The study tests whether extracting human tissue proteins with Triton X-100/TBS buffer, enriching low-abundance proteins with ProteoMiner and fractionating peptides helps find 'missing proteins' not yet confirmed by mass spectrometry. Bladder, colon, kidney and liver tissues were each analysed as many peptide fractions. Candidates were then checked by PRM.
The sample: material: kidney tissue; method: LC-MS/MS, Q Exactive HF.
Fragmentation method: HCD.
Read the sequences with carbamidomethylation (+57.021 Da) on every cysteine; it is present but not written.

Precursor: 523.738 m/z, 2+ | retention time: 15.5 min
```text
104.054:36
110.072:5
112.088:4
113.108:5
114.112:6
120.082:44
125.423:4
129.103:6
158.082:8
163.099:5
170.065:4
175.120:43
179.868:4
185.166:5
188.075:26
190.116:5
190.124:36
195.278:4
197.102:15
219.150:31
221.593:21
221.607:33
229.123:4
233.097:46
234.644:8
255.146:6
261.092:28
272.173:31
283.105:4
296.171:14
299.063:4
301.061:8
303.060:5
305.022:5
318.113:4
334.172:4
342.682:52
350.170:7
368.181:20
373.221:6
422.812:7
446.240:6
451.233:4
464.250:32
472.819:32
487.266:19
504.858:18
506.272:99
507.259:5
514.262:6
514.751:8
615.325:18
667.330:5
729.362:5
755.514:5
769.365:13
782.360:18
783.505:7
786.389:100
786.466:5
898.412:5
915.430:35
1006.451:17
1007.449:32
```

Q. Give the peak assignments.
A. 175.120 is y(1), 272.173 is y(2), 373.221 is y(3), 487.266 is y(4), 615.325 is y(5), 729.362 is y(6), 786.389 is y(7), 915.430 is y(8), 261.092 is b(2), 318.113 is b(3), 255.146 is y(2)-NH3, 769.365 is y(7)-NH3, 898.412 is y(8)-NH3, 233.097 is a(2), 104.054 is immonium M, 112.088 is immonium R-NH3

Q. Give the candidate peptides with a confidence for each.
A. MEGNQNTPR, probability 0.99